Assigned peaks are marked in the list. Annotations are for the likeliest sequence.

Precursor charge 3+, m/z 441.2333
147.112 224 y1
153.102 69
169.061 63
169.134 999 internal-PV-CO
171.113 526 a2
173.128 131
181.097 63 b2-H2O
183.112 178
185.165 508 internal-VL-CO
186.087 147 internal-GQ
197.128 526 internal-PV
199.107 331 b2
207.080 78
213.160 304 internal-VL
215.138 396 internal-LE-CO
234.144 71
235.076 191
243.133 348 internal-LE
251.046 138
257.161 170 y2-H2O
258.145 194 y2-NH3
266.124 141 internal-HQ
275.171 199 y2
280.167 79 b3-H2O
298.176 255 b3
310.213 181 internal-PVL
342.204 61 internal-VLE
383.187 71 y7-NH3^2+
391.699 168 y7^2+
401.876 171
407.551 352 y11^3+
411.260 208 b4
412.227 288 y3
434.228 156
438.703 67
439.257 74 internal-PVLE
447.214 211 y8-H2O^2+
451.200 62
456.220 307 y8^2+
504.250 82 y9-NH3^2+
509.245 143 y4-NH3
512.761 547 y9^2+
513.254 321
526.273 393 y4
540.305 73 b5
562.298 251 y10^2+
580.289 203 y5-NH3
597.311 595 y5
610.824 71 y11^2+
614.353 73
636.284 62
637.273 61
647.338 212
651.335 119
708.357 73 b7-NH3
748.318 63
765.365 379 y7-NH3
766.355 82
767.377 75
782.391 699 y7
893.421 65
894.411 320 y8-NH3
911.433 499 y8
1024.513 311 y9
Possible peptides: {"TPVLEGQANHQK": "99%"}
Chemical formula: C56H92N18O19
Share of listed intensity explained: 83%
Bond coverage: 10 of 11
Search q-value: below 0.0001
Stretches of unproven order: G6-Q7

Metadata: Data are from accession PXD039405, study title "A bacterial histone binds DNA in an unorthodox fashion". The sample: organism: Bdellovibrio bacteriovorus; material: cells; extract: whole cell extract; method: Q Exactive, HCD, 120 min gradient. Proteolysis was carried out with trypsin. Fragmentation used: HCD.